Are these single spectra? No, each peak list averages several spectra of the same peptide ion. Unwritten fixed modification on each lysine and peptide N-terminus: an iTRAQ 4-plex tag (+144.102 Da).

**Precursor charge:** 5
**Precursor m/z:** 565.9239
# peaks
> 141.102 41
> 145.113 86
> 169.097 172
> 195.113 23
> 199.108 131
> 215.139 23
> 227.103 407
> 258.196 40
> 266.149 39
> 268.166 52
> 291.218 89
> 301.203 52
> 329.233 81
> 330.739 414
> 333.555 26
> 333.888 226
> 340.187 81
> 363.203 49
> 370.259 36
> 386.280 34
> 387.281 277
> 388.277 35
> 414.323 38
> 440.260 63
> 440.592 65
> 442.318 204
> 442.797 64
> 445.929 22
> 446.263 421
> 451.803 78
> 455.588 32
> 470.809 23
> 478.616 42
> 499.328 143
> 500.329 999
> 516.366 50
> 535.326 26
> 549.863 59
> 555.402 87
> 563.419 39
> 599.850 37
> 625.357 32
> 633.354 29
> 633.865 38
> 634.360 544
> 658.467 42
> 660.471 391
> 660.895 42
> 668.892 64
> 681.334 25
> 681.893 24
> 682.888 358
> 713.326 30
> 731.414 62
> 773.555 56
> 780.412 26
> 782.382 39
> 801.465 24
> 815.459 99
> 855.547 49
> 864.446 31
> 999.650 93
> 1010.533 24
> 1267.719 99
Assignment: IAIITQREES[Phospho]PPPAVPEIPKK
Estimated confidence: almost certain, 99%
Mods: phosphorylation on S10
Bond coverage: 15 of 20
Source protein: Titin (Ttn, A2ASS6)
Stretches of unproven order: T5-R7, S10-P12, P13-A14
Ions assigned: y1 at 291.218, y2 at 563.419, y3 at 660.471, y3++ at 330.739, y4 at 773.555, y4++ at 387.281, y5++ at 451.803, y6 at 999.650, y6++ at 500.329, y6+++ at 333.888, y7++ at 549.863, b1 at 258.196, b2 at 329.233, b3 at 442.318, b4 at 555.402, b7++ at 470.809, b8++ at 535.326, b9++ at 599.850, b12++ at 780.412, b14++ at 864.446, y5-H2O++ at 442.797, b10-H3PO4 at 1267.719, b10-H3PO4++ at 634.360, b11-H3PO4++ at 682.888, b12-H3PO4++ at 731.414, b14-H3PO4++ at 815.459, a3 at 414.323, internal-PA-CO at 141.102, internal-PA at 169.097, internal-PP at 195.113, internal-PE-CO at 199.108, internal-IT at 215.139, internal-PE at 227.103, internal-PPA at 266.149, internal-PAV at 268.166, internal-PEI at 340.187, internal-PPPA at 363.203, internal-PK at 370.259, tag ion at 145.113

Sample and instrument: Species sampled: Mus musculus. Frag. method: HCD.